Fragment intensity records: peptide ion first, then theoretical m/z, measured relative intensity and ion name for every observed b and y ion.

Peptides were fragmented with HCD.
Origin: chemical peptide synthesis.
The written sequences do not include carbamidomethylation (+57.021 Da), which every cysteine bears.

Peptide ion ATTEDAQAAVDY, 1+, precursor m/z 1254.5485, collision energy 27
peak 173.092 3.00 = b2+;
peak 274.140 2.00 = b3+;
peak 297.108 6.00 = y2+;
peak 396.177 3.00 = y3+;
peak 403.182 7.00 = b4+;
peak 467.214 7.00 = y4+;
peak 518.209 30.00 = b5+;
peak 538.251 4.00 = y5+;
peak 589.246 37.99 = b6+;
peak 666.309 13.00 = y6+;
peak 717.305 54.00 = b7+;
peak 737.346 3.00 = y7+;
peak 788.342 100.00 = b8+;
peak 852.373 3.00 = y8+;
peak 859.379 75.98 = b9+;
peak 958.448 27.00 = b10+;
peak 1073.475 7.00 = b11+

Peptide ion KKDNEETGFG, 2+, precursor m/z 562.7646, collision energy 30
peak 223.108 79.98 = y2+;
peak 257.197 6.00 = b2+;
peak 280.129 18.99 = y3+;
peak 372.224 8.00 = b3+;
peak 381.177 14.00 = y4+;
peak 423.204 6.00 = b7++;
peak 451.714 31.01 = b8++;
peak 486.267 4.00 = b4+;
peak 525.249 42.99 = b9++;
peak 615.310 11.00 = b5+;
peak 744.352 23.00 = b6+;
peak 845.400 33.01 = b7+;
peak 902.421 100.00 = b8+;
peak 996.427 6.00 = y9+

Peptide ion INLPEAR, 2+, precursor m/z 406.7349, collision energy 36
peak 175.119 35.01 = y1+;
peak 228.134 66.02 = b2+;
peak 236.629 12.00 = y4++;
peak 246.156 85.99 = y2+;
peak 341.218 1.00 = b3+;
peak 375.199 14.00 = y3+;
peak 472.251 100.00 = y4+;
peak 585.336 34.01 = y5+;
peak 699.378 38.99 = y6+

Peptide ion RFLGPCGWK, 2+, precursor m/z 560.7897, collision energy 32
peak 147.113 62.01 = y1+;
peak 286.171 2.00 = b5++;
peak 304.177 7.00 = b2+;
peak 333.192 20.00 = y2+;
peak 366.187 2.00 = b6++;
peak 390.214 20.00 = y3+;
peak 394.697 3.00 = b7++;
peak 417.261 18.99 = b3+;
peak 474.282 27.00 = b4+;
peak 487.737 8.00 = b8++;
peak 550.244 5.00 = y4+;
peak 571.335 5.00 = b5+;
peak 647.297 8.00 = y5+;
peak 704.318 15.00 = y6+;
peak 731.366 27.00 = b6+;
peak 788.387 100.00 = b7+;
peak 817.403 8.00 = y7+;
peak 964.471 9.00 = y8+;
peak 974.466 43.99 = b8+

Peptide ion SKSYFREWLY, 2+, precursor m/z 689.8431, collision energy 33
peak 182.081 17.00 = y1+;
peak 216.134 37.99 = b2+;
peak 295.165 9.00 = y2+;
peak 303.166 9.00 = b3+;
peak 449.725 1.00 = b7++;
peak 466.230 2.00 = b4+;
peak 542.764 11.00 = b8++;
peak 599.306 15.00 = b9++;
peak 613.298 1.00 = b5+;
peak 646.327 6.00 = y9++;
peak 766.388 9.00 = y5+;
peak 769.399 5.00 = b6+;
peak 898.442 10.00 = b7+;
peak 913.457 23.00 = y6+;
peak 1076.520 29.00 = y7+;
peak 1084.521 14.00 = b8+;
peak 1163.552 100.00 = y8+;
peak 1197.605 6.00 = b9+

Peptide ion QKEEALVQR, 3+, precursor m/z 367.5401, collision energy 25
peak 175.119 12.00 = y1+;
peak 201.627 8.00 = y3++;
peak 258.169 4.00 = y4++;
peak 293.645 3.00 = b5++;
peak 303.178 54.98 = y2+;
peak 350.187 2.00 = b6++;
peak 402.246 100.00 = y3+;
peak 486.777 2.00 = y8++;
peak 515.246 2.00 = b4+;
peak 515.330 25.00 = y4+;
peak 586.283 8.00 = b5+;
peak 586.367 6.00 = y5+;
peak 699.367 3.00 = b6+;
peak 715.410 3.00 = y6+;
peak 844.452 2.00 = y7+

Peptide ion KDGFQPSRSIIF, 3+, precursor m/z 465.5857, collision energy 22
peak 166.086 40.99 = y1+;
peak 244.129 1.00 = b2+;
peak 279.170 4.00 = y2+;
peak 288.642 3.00 = b5++;
peak 410.240 3.00 = y7++;
peak 448.219 3.00 = b4+;
peak 502.251 2.00 = b9++;
peak 558.793 48.00 = b10++;
peak 576.278 2.00 = b5+;
peak 615.336 100.00 = b11++;
peak 819.472 10.00 = y7+;
peak 1116.580 1.00 = b10+

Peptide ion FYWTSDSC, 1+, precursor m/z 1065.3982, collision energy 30
peak 179.048 58.01 = y1+;
peak 266.081 81.01 = y2+;
peak 311.139 100.00 = b2+;
peak 381.107 17.00 = y3+;
peak 468.139 26.00 = y4+;
peak 497.218 40.99 = b3+;
peak 569.187 28.00 = y5+;
peak 598.266 37.01 = b4+;
peak 755.266 14.00 = y6+

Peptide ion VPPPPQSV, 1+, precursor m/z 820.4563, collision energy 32
peak 197.128 9.00 = b2+;
peak 294.181 7.00 = b3+;
peak 333.177 2.00 = y3+;
peak 391.234 4.00 = b4+;
peak 430.230 14.00 = y4+;
peak 527.282 66.99 = y5+;
peak 616.345 1.00 = b6+;
peak 624.335 100.00 = y6+;
peak 703.377 2.00 = b7+;
peak 721.388 62.99 = y7+

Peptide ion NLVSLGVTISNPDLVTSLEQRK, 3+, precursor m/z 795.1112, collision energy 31
peak 147.113 7.00 = y1+;
peak 228.134 100.00 = b2+;
peak 303.214 3.00 = y2+;
peak 327.203 60.99 = b3+;
peak 414.235 12.00 = b4+;
peak 431.272 12.00 = y3+;
peak 527.319 2.00 = b5+;
peak 560.315 8.00 = y4+;
peak 584.340 6.00 = b6+;
peak 643.359 21.00 = y11++;
peak 673.399 5.00 = y5+;
peak 700.381 12.00 = y12++;
peak 743.897 22.00 = y13++;
peak 760.431 14.00 = y6+;
peak 800.439 20.00 = y14++;
peak 850.963 37.01 = y15++;
peak 861.479 30.00 = y7+;
peak 900.497 12.00 = y16++;
peak 929.007 37.01 = y17++;
peak 960.547 18.01 = y8+;
peak 985.549 12.00 = y18++;
peak 1029.066 27.00 = y19++;
peak 1073.631 12.00 = y9+;
peak 1078.600 11.00 = y20++;
peak 1188.658 4.00 = y10+;
peak 1285.711 50.98 = y11+;
peak 1399.754 11.00 = y12+;
peak 1486.786 20.00 = y13+;
peak 1599.870 4.00 = y14+;
peak 1700.918 2.00 = y15+

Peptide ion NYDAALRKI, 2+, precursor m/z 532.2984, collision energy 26
peak 132.102 1.00 = y1+;
peak 260.197 4.00 = y2+;
peak 278.114 37.99 = b2+;
peak 336.232 4.00 = y6++;
peak 393.140 18.01 = b3+;
peak 393.745 11.00 = y7++;
peak 416.298 8.00 = y3+;
peak 464.178 7.00 = b4+;
peak 466.751 5.00 = b8++;
peak 475.277 30.00 = y8++;
peak 529.382 14.00 = y4+;
peak 535.215 5.00 = b5+;
peak 600.419 25.00 = y5+;
peak 671.456 40.99 = y6+;
peak 786.483 100.00 = y7+;
peak 804.400 5.00 = b7+;
peak 932.495 2.00 = b8+;
peak 949.547 3.00 = y8+